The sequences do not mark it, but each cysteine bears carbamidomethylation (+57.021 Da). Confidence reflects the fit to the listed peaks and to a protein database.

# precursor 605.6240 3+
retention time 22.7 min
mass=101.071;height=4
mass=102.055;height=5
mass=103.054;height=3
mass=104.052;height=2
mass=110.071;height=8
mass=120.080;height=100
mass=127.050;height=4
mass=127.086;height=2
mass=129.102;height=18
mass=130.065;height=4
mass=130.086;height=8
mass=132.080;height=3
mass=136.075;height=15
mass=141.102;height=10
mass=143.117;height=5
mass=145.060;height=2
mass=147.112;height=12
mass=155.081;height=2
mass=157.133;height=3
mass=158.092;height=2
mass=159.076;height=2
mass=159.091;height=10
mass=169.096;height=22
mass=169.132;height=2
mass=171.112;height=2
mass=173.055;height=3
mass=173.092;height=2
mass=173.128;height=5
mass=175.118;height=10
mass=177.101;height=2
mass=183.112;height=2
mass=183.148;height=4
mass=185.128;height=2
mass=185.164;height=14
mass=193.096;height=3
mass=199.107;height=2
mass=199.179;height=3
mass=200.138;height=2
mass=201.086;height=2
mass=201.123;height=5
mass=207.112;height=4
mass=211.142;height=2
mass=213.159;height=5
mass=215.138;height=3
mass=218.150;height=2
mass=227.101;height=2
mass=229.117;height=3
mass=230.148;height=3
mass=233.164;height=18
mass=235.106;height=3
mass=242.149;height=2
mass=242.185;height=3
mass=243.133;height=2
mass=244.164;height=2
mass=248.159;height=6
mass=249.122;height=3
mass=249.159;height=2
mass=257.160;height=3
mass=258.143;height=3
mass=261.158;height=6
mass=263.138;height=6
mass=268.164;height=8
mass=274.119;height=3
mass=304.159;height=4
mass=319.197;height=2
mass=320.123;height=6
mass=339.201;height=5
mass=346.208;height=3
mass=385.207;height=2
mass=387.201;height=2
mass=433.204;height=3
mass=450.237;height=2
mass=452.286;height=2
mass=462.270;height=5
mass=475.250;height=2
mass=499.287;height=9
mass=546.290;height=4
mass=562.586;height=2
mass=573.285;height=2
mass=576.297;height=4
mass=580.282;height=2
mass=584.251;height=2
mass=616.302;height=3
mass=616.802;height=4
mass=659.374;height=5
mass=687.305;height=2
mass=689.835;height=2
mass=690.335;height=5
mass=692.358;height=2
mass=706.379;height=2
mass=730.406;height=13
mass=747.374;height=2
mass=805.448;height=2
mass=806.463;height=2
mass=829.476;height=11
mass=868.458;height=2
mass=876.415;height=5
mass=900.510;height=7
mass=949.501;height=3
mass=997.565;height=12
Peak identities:
mz,ion
147.112,y1
346.208,y3
475.250,y4
876.415,y8
261.158,b2
576.297,b5
129.102,y1-H2O
130.086,y1-NH3
257.160,y2-H2O
258.143,y2-NH3
233.164,a2
101.071,imm Q
102.055,imm E
120.080,imm F
159.091,imm W
Likeliest peptide: LFTVDDTFGGWTEAQK (probable)
Modified residues: none
Elemental formula: C83H119N19O27
Theoretical neutral mass: 1813.8523 Da
Error: -1.2 ppm
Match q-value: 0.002
Precursor neutral mass: 1813.850 Da
Likely interfering peptide: VLPAVAILEER/2 at m/z 605.36, with y1 175.118, b2 213.159, y2 304.159, y3 433.204, y6 730.406, y7 829.476, y8 900.510, y9 997.565

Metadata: Cleavage enzyme: trypsin. Mass spectrometer Q Exactive HF, fragmentation HCD.